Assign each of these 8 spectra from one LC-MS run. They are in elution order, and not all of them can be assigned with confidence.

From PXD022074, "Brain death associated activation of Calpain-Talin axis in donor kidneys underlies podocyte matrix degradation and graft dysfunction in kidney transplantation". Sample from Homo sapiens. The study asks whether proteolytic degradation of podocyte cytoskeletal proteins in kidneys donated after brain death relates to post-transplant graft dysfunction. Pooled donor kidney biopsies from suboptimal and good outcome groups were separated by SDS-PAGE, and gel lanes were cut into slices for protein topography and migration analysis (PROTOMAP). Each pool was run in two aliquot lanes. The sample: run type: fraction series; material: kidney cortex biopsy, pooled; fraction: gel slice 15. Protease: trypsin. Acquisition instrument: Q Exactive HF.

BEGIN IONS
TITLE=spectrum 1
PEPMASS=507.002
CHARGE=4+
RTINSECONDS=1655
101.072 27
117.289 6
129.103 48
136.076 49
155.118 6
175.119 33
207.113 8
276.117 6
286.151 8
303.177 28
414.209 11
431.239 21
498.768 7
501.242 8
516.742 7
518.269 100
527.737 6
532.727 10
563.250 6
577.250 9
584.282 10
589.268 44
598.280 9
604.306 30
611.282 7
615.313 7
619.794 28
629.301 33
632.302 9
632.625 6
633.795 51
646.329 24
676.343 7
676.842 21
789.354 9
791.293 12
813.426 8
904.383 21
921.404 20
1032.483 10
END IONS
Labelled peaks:
mz,ion
175.12,y1
303.18,y2
431.24,y3
518.27,y4
646.33,y5
615.31,b5
789.35,b6
904.38,b7
1032.48,b8
516.74,b8²⁺
598.28,b9²⁺
633.80,b10²⁺
286.15,y2-NH3
414.21,y3-NH3
501.24,y4-NH3
629.30,y5-NH3
813.43,y7-NH3
589.27,b9-H2O²⁺
101.07,immonium Q
136.08,immonium Y
Suggested sequence: ISREEC[Propionamide]DKYALQSQQR
Posterior probability: 0.75
Other contenders: other [0.25]
Precursor neutral mass: 2023.979 Da

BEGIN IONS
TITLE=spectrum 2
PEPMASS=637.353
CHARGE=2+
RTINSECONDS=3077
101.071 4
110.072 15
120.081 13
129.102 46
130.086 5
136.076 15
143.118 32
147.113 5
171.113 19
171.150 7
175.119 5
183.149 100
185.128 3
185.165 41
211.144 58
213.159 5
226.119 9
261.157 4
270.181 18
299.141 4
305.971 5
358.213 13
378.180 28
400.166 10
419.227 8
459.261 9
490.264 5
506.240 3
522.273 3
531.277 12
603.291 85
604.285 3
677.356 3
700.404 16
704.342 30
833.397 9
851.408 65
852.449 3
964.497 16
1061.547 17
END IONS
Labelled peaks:
mz,ion
147.11,y1
378.18,y3
506.24,y4
603.29,y5
704.34,y6
851.41,y7
964.50,y8
1061.55,y9
531.28,y9²⁺
213.16,b2
129.10,y1-H2O
130.09,y1-NH3
833.40,y7-H2O
522.27,y9-H2O²⁺
185.17,a2
183.15,int(IP-CO)
211.14,int(IP)
226.12,int(PQ)
358.21,int(PLF)
400.17,int(PQC[Propionamide])
459.26,int(PLFT)
101.07,immonium Q
120.08,immonium F
Suggested sequence: VIPLFTPQC[Propionamide]GK
Posterior probability: 0.75
Other contenders: other [0.25]
Precursor neutral mass: 1272.691 Da

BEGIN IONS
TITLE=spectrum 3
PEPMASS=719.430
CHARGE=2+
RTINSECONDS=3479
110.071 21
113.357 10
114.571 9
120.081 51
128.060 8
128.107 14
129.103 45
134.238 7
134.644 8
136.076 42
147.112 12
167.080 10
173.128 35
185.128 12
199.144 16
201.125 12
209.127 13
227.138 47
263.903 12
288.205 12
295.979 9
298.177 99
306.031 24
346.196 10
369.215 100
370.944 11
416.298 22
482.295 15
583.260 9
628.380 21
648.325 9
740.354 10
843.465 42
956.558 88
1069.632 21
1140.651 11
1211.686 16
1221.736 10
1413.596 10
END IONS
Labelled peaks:
mz,ion
147.11,y1
416.30,y3
628.38,y5
843.47,y7
956.56,y8
1069.63,y9
1140.65,y10
227.14,b2
298.18,b3
369.22,b4
482.30,b5
129.10,y1-H2O
209.13,b2-H2O
128.11,a1
199.14,a2
185.13,int(AI)
Suggested sequence: [Acetyl]-IAAAILNTPDLRK
Posterior probability: 0.85
Other contenders: other [0.15]
Precursor neutral mass: 1436.845 Da

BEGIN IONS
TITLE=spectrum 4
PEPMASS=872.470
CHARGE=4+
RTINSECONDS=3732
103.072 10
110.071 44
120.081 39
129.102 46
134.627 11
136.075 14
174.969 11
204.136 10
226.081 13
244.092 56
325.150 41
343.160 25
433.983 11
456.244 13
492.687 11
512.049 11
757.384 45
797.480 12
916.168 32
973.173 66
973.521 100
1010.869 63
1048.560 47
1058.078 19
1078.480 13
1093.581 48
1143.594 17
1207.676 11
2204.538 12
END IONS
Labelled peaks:
mz,ion
797.48,y16²⁺
1058.08,y21²⁺
1093.58,y22²⁺
973.17,y30³⁺
1010.87,y31³⁺
1048.56,y32³⁺
244.09,b2
343.16,b3
456.24,b4
226.08,b2-H2O
325.15,b3-H2O
120.08,immonium F
Suggested sequence: ENVLIGDGAGFKVAMGAFDKTRPVVAAGAVGLAQR as its M+1 isotope
Posterior probability: 0.60
Other contenders: other [0.40]
Precursor neutral mass: 3485.851 Da (M+1 peak)

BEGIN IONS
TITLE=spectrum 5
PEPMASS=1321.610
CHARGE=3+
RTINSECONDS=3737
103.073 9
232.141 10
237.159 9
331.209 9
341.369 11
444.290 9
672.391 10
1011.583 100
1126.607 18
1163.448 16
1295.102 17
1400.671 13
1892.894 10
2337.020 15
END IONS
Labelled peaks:
mz,ion
232.14,y2
331.21,y3
444.29,y4
672.39,y6
1011.58,y9
1126.61,y10
1892.89,y16
1295.10,y22²⁺
1163.45,b11
Suggested sequence: NSC[Carbamidomethyl]AADDKATEPLPKDC[Carbamidomethyl]PVSSYNEWDPLEEVIVGR as its M+1 isotope
Posterior probability: 0.70
Other contenders: NSC[Carbamidomethyl]AADDKATEPLPKDC[Carbamidomethyl]PVSSYN[Deamidated]EWDPLEEVIVGR [0.15]; other [0.15]
A deamidated peptide is hard to tell from a heavier isotope of the unmodified one.
Precursor neutral mass: 3961.808 Da (M+1 peak)

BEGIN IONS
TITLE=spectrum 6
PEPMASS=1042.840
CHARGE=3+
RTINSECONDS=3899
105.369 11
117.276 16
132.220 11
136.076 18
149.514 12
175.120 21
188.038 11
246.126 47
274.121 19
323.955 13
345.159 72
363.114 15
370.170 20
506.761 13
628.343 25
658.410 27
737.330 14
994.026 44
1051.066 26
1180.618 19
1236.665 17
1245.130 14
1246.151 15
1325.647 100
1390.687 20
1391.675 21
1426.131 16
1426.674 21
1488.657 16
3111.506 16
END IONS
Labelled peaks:
mz,ion
175.12,y1
994.03,y20²⁺
1180.62,y23²⁺
1245.13,y24²⁺
1390.69,y26²⁺
274.12,b2
345.16,b3
246.13,a2
363.11,int(AMC[Carbamidomethyl])
Suggested sequence: C[Carbamidomethyl]LAMC[Carbamidomethyl]EEMLGALLSRPAPAPSPAPTPAC[Carbamidomethyl]R as its M+2 isotope
Posterior probability: 0.60
Other contenders: other [0.40]
Precursor neutral mass: 3125.498 Da (M+2 peak)

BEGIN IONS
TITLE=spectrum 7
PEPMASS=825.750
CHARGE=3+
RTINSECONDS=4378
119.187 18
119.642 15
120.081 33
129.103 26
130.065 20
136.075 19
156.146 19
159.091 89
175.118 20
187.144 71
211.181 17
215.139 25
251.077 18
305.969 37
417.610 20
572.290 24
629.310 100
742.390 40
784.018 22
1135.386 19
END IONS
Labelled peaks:
mz,ion
175.12,y1
572.29,y4
629.31,y5
742.39,y6
215.14,b2
187.14,a2
159.09,immonium W
Suggested sequence: TLMDDNKVLWGSWSVLGPWNR as its M+1 isotope
Posterior probability: 0.85
Other contenders: other [0.15]
Precursor neutral mass: 2474.228 Da (M+1 peak)

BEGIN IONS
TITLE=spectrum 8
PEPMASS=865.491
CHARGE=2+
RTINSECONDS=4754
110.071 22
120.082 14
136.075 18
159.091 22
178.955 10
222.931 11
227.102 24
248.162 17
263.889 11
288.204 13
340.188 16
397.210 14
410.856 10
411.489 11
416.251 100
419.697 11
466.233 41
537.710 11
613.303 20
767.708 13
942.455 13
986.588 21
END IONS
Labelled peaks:
mz,ion
248.16,y2
416.25,y4
986.59,y10
227.10,b2
340.19,b3
397.21,b4
466.23,b5-H2O
613.30,b6-H2O
120.08,immonium F
Suggested sequence: [Formyl]-TPIGSFLGSLSLLPATK
Posterior probability: 0.40
Other contenders: other [0.60]
Precursor neutral mass: 1728.967 Da